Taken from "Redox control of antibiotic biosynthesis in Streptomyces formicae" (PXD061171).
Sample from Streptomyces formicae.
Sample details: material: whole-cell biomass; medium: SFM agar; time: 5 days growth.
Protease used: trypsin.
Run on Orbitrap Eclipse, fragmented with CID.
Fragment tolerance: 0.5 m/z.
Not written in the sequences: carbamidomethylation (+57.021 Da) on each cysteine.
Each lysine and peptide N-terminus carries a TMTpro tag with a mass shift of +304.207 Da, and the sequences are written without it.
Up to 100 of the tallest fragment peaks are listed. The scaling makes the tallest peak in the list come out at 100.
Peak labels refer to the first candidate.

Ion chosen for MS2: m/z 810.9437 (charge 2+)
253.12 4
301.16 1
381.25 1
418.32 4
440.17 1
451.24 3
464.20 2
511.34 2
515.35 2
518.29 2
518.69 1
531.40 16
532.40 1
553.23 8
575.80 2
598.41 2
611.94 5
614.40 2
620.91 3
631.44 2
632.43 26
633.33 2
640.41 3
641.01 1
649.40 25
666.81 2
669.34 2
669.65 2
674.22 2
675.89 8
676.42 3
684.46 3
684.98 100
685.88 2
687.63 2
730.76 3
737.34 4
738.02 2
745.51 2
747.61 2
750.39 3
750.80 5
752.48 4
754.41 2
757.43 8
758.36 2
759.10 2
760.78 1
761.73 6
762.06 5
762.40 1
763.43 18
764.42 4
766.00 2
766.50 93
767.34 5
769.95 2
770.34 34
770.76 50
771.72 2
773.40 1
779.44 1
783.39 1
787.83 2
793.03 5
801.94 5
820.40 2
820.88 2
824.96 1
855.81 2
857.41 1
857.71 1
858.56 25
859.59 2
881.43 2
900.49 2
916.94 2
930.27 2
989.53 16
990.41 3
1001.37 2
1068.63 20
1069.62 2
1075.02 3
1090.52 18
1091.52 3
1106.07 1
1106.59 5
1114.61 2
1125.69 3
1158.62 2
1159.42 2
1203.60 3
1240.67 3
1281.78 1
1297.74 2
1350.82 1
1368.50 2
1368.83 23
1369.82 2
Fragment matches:
y2 +YA: 253.12
y6: 553.23
y8 +PL: 763.43
y10 +PE: 989.53
y11 +T: 1090.52
y12 +L: 1203.60
b1 +L: 418.32
b2 +L: 531.40
b3 +T: 632.43
b5 +PE: 858.56
b7 +PL: 1068.63
b8 +G: 1125.69
b9 +D: 1240.67
b10 +G: 1297.74
b11 +A: 1368.83
y8-H2O: 745.51
precursor-H2O^2: 801.94
b2+i: 532.40
b3+i: 633.33
y8+i: 764.42
b5+i: 859.59
y10+i: 990.41
b7+i: 1069.62
y11+i: 1091.52
b11+i: 1369.82
First choice: LLTPEPLGDGAYA
How sure: 99%
PTMs: only the fixed ones
Formula: C68[13C]7H118N14[15N]2O23
Theoretical neutral mass: 1619.8731 Da
Cleavages seen: 9 of 12
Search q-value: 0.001
Taxon: Streptomyces formicae
Residues whose order the peaks leave open: P4-E5, P6-L7, Y12-A13